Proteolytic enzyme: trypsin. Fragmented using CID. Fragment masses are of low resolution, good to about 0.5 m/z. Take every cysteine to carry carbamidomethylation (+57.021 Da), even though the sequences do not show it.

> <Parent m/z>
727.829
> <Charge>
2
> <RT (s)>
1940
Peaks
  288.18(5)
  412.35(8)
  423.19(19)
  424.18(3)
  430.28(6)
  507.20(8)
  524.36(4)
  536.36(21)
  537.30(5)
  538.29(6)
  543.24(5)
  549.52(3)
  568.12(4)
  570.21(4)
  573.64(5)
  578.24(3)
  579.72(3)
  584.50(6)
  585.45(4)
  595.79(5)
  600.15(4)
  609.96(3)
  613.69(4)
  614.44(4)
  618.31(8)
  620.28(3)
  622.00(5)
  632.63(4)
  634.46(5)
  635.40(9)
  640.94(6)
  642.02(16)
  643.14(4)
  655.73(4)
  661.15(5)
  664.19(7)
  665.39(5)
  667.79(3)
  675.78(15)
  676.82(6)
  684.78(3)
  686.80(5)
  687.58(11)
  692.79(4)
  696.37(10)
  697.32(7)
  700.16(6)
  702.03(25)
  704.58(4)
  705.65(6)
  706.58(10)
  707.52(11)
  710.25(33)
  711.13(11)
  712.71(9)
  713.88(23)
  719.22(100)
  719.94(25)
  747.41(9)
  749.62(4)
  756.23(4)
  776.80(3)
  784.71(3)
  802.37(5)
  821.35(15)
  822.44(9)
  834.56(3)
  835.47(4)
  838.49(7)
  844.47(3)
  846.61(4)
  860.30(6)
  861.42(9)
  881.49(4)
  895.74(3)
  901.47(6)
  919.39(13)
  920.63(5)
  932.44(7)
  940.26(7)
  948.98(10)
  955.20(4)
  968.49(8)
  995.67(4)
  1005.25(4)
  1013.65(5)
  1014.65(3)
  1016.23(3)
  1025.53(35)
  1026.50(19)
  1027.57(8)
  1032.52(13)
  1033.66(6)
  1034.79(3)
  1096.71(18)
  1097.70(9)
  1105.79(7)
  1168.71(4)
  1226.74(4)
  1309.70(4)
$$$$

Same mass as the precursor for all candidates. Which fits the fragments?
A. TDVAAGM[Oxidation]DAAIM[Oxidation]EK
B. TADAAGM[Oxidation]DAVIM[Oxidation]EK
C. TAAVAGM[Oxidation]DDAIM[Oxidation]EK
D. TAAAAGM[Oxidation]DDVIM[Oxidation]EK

B

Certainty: high, 99%
Annotation: 719.22 = p-H2O^2+, 1025.53 = y9, 536.36 = y4, 423.19 = y3, 1026.50 = y9 13C, 1096.71 = y10, 642.02 = y12^2+, 821.35 = y7, 1032.52 = b11, 919.39 = b10, 706.58 = y6, 635.40 = y5, 822.44 = y7 13C, 1097.70 = y10 13C, 618.31 = y5-NH3, 968.49 = y8, 430.28 = b5, 1033.66 = b11 13C, 901.47 = b10-H2O, 288.18 = b3, 537.30 = y4 13C, 802.37 = b9-H2O, 424.18 = y3 13C